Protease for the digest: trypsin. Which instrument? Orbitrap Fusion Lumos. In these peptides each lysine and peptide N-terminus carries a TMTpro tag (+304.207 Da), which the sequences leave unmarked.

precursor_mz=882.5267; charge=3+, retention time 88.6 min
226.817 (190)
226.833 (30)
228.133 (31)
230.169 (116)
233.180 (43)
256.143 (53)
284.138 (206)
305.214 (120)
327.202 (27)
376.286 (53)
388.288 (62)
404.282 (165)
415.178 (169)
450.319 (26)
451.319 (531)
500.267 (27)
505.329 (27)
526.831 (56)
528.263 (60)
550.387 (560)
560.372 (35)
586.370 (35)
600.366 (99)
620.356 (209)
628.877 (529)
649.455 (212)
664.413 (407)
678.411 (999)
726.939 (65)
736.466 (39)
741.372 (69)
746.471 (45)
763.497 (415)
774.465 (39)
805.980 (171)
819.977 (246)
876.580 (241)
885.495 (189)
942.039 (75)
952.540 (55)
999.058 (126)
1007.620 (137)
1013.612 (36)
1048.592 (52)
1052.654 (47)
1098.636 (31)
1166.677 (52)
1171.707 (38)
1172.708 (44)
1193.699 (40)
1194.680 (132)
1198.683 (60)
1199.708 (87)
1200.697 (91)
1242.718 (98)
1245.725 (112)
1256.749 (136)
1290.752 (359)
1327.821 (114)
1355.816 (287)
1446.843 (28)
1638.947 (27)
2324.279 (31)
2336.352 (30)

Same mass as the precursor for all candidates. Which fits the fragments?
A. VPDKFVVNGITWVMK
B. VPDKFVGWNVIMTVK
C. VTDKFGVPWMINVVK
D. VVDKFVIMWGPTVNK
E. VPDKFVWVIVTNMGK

Option C: VTDKFGVPWMINVVK.

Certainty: firm, 99%
Peaks accounted for:
228.133  int(IN)
256.143  int(PW-CO)
284.138  int(PW)
305.214  tag ion
327.202  int(INV)
376.286  a1+
404.282  b1+
415.178  int(PWM)
451.319  y1+
505.329  b2+
526.831  b4++
528.263  int(PWMI)
550.387  y2+
600.366  b5++
620.356  b3+
628.877  b6++
649.455  y3+
678.411  b7++
726.939  b8++
736.466  int(KFGV)
741.372  int(PWMINV)
746.471  y4-NH3+
763.497  y4+
819.977  b9++
876.580  y5+
885.495  b10++
942.039  b11++
999.058  b12++
1007.620  y6+
1013.612  y12++
1048.592  b13++
1052.654  b4+
1193.699  y7+
1256.749  b6+
1290.752  y8+
1327.821  a7+
1355.816  b7+
1446.843  y10+
1638.947  b9+